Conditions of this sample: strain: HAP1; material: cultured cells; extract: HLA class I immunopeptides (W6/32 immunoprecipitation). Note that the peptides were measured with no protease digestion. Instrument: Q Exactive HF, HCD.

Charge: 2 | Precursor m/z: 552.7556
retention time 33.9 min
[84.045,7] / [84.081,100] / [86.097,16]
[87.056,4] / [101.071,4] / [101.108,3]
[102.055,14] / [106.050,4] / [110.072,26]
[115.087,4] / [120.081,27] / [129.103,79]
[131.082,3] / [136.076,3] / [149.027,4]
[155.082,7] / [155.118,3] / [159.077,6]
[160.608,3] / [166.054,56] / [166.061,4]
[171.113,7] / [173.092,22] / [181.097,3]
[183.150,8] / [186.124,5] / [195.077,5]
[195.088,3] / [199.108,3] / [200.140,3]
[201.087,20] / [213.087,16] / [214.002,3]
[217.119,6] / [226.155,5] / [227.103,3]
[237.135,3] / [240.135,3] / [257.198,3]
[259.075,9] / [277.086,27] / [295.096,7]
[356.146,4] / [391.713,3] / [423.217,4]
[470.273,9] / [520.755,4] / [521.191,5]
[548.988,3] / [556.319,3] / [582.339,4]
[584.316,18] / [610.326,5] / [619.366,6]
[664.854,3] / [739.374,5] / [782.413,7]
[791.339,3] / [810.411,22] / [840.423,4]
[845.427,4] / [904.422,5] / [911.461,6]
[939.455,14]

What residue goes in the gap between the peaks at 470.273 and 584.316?
Taking the difference yields 114.043, in agreement with asparagine (N), residue mass 114.043.

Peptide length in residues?
9 residues long.

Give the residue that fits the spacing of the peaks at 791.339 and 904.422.
Difference 113.083, in line with leucine or isoleucine (L/I) (residue mass 113.084).

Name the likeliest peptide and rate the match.
AELRNPEEM(ox)
Confidence: confident, 99%

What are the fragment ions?
y1 at 166.054, y2 at 295.096, y4 at 521.191, y6 at 791.339, y7 at 904.422, b2 at 201.087, b4 at 470.273, b5 at 584.316, b7 at 810.411, b8 at 939.455, y2-18 at 277.086, y7-64 at 840.423, a2 at 173.092, a5 at 556.319, a7 at 782.413, a8 at 911.461, precursor-64^2 at 520.755, internal PEE at 356.146, immonium E-18 at 84.045, immonium L/I at 86.097, immonium N at 87.056, immonium E at 102.055

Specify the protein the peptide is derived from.
Tubulin-specific chaperone D (TBCD, Q9BTW9), residues 762 to 770.

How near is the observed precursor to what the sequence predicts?
Theoretical m/z 552.7531; mass error +4.5 ppm.